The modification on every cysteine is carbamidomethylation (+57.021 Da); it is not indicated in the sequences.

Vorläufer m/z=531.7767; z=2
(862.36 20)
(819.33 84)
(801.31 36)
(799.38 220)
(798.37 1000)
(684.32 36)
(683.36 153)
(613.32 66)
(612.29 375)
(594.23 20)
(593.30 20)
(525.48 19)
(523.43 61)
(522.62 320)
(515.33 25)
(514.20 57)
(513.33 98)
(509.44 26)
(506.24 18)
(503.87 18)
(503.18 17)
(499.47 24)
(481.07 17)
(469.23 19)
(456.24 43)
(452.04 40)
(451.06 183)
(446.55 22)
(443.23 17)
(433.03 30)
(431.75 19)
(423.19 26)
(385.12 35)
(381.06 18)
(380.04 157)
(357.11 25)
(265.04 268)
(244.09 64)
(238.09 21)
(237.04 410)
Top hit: TYDAPSALPK
Est. probability: 0.99
Other candidates: none in contention
Modifications: none
Calculated mass: 1061.5393 Da
Matched intensity: 86%
Bond coverage: 5 of 9
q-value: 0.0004
Measured neutral mass: 1061.539 Da
Order not fixed by the main ion series: T1-Y2, P5-A7, P9-K10
Peak labels:
ion	m/z
y8+	798.37
a2+	237.04
y6+	612.29
prec-H2O++	522.62
b2+	265.04
y8+ isotope	799.38
b4+	451.06
b3+	380.04
y7+	683.36
b8+	819.33
y6+ isotope	613.32
y2+	244.09
b4+ isotope	452.04
b8-H2O+	801.31
y7+ isotope	684.32
b4-H2O+	433.03
a4+	423.19
y3+	357.11
y6-H2O+	594.23
b3+ isotope	381.06

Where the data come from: Sample conditions: run type: standard; material: synthetic tryptic peptide pool. Instrument and fragmentation method: Orbitrap Fusion ETD, CID. Fragment tolerance: 0.5 m/z. Origin: chemical peptide synthesis.